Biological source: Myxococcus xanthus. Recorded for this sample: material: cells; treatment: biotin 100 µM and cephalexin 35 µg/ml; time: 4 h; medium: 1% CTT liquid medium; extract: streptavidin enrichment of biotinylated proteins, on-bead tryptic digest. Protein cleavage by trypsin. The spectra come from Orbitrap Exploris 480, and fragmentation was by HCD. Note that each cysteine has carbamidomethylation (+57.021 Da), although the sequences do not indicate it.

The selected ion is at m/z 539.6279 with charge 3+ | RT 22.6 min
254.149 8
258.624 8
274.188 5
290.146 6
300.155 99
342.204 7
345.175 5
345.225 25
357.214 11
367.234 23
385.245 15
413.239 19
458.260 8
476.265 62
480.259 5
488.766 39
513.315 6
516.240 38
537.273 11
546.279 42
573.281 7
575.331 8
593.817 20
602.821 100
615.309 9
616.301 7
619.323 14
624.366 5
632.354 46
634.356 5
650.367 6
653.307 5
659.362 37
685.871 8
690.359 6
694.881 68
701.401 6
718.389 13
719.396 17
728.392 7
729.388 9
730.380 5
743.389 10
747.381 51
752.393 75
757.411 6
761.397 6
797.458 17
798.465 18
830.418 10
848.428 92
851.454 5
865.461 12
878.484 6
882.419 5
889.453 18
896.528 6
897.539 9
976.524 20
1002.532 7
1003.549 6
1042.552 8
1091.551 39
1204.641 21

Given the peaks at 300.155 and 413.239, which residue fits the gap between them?
Gap: 113.084 | Match: leucine or isoleucine (L/I) | Residue mass: 113.084

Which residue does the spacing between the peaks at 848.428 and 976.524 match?
The gap comes to 128.096. The residue that fits is lysine (K), residue mass 128.095.

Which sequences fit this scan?
LDAILDKTDGVMVAR
Certainty: 99%
Competing matches: none

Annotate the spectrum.
b3 300.155, internal ILD 342.204, internal DKT 345.175, y3 345.225, internal LDK 357.214, a4 385.245, b4 413.239, internal LDKT 458.260, y4 476.265, y9^2 488.766, y10-H2O^2 537.273, y10^2 546.279, y5 575.331, y11-H2O^2 593.817, y11^2 602.821, y6 632.354, y12^2 659.362, y13-H2O^2 685.871, y13^2 694.881, y14-H2O^2 743.389, y7 747.381, y14^2 752.393, y8-H2O 830.418, y8 848.428, y9 976.524, y10 1091.551, y11 1204.641
Probable second peptide in the scan: FRIDASAQLVPEDR/3 at m/z 539.62, with y2 290.146, y4 516.240, y5 615.309, b6 690.359, y6 728.392, b7 761.397, b8 889.453, b9 1002.532